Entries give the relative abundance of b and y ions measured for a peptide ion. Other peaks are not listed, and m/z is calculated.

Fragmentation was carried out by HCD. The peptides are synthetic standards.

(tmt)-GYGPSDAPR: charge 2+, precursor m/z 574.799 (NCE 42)
175.119 37 y1
272.172 17 y2
287.192 18 b1
343.209 100 y3
450.255 15 b2
458.236 2 y4
507.276 24 b3
642.321 3 y6
691.361 5 b5
699.342 6 y7
806.388 55 b6
862.405 3 y8
877.425 7 b7

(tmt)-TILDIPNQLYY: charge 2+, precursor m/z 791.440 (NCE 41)
182.081 1 y1
331.218 4 b1
345.145 2 y2
444.302 8 b2
557.386 6 b3
672.413 100 b4
785.497 36 b5
996.593 4 b7
1124.651 1 b8

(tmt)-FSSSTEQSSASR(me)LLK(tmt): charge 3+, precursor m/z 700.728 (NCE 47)
376.276 100 y1
377.239 54 b1
464.271 34 b2
489.360 74 y2
509.335 4 y7(2+)
551.303 36 b3
602.444 54 y3
616.880 8 y9(2+)
638.335 42 b4
739.382 42 b5
862.473 5 y14(2+)
868.425 36 b6
996.484 10 b7
1083.516 6 b8
1104.694 7 y8
1232.752 5 y9
1549.875 4 y12

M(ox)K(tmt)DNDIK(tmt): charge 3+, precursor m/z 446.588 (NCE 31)
245.184 1 y2(2+)
253.154 5 b2(2+)
310.667 8 b3(2+)
367.689 4 b4(2+)
376.276 100 y1
425.202 6 b5(2+)
489.360 34 y2
505.301 11 b2
595.861 4 y6(2+)
604.387 20 y3
620.328 4 b3
718.430 5 y4
734.370 1 b4
833.457 4 y5
849.397 5 b5

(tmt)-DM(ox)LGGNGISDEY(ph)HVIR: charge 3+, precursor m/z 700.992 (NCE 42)
175.119 90 y1
262.669 15 y4(2+)
288.203 64 y2
345.197 67 b1
384.184 14 y5(2+)
387.271 50 y3
448.705 5 y6(2+)
492.233 100 b2
506.218 8 y7(2+)
524.330 45 y4
549.734 12 y8(2+)
605.317 41 b3
662.338 34 b4
719.360 29 b5
767.360 33 y5
833.402 23 b6
890.424 47 b7
896.403 34 y6
1011.430 22 y7
1098.462 69 y8
1211.546 3 y9
1268.567 4 y10

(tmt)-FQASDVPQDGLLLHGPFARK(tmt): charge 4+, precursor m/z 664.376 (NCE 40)
347.877 2 y7(3+)
376.276 28 y1
377.239 10 b1
423.266 1 y9(3+)
452.782 11 y6(2+)
505.297 17 b2
521.311 23 y7(2+)
576.334 14 b3
577.853 15 y8(2+)
593.347 3 y14(3+)
634.395 14 y9(2+)
663.366 7 b4
690.938 3 y10(2+)
719.448 16 y11(2+)
760.409 3 b19(3+)
776.962 15 y12(2+)
778.393 100 b5
840.991 6 y13(2+)
847.535 6 y5
877.462 20 b6
889.517 9 y14(2+)
904.557 15 y6
1041.615 11 y7
1154.700 7 y8

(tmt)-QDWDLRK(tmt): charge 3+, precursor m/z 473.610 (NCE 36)
266.692 2 y2(2+)
323.234 100 y3(2+)
358.229 5 b1
376.276 12 y1
473.256 21 b2
473.787 13 y5(2+)
659.335 3 b3
774.362 42 b4